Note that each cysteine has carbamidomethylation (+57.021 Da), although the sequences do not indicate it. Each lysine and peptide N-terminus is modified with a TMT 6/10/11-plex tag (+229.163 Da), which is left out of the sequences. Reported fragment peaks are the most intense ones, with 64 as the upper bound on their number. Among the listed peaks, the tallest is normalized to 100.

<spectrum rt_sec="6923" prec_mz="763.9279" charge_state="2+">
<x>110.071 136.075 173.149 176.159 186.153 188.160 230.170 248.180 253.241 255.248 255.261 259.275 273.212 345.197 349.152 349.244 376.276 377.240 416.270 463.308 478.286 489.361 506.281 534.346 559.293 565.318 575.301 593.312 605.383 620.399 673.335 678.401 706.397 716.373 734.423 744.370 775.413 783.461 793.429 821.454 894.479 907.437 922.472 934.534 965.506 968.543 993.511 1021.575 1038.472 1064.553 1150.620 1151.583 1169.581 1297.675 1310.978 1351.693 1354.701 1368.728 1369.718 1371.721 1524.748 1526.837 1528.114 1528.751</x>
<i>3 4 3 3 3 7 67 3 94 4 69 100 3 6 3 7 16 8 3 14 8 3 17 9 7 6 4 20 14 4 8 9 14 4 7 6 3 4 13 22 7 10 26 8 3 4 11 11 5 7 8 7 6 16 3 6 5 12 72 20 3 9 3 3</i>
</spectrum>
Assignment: FESISEAASK
ID confidence: very strong, 99%
Runners-up: none in contention
Modifications: only the fixed ones
Theoretical neutral mass: 1525.8394 Da
Precursor mass error: +1.2 ppm
Source protein: Dynein heavy chain, axonemal (MGAL_10B002920, A0A8B6BVQ6)
Organism: Mytilus galloprovincialis
Measured neutral mass: 1525.841 Da
Order taken from the database: none
Labelled peaks: 230.170 (whole tag); 349.244 (a1); 376.276 (y1); 377.240 (b1); 463.308 (y2); 478.286 (a2); 506.281 (b2); 534.346 (y3); 565.318 (a3); 575.301 (b3-H2O); 593.312 (b3); 605.383 (y4); 678.401 (a4); 706.397 (b4); 734.423 (y5); 775.413 (b5-H2O); 793.429 (b5); 821.454 (y6); 894.479 (a6); 922.472 (b6); 934.534 (y7); 993.511 (b7); 1021.575 (y8); 1064.553 (b8); 1150.620 (y9); 1151.583 (b9)

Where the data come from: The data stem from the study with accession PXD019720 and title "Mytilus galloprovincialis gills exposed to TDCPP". The sample material stems from Mytilus galloprovincialis. Recorded for this sample: run type: fraction series; material: gills; mixed conditions: control, solvent control (acetone) and TDCPP 10 µg/L at 7 and 28 days; extract: high pH reversed-phase peptide fraction; fraction: fraction 4. For digestion, trypsin was used. Spectrometer: LTQ Orbitrap Elite.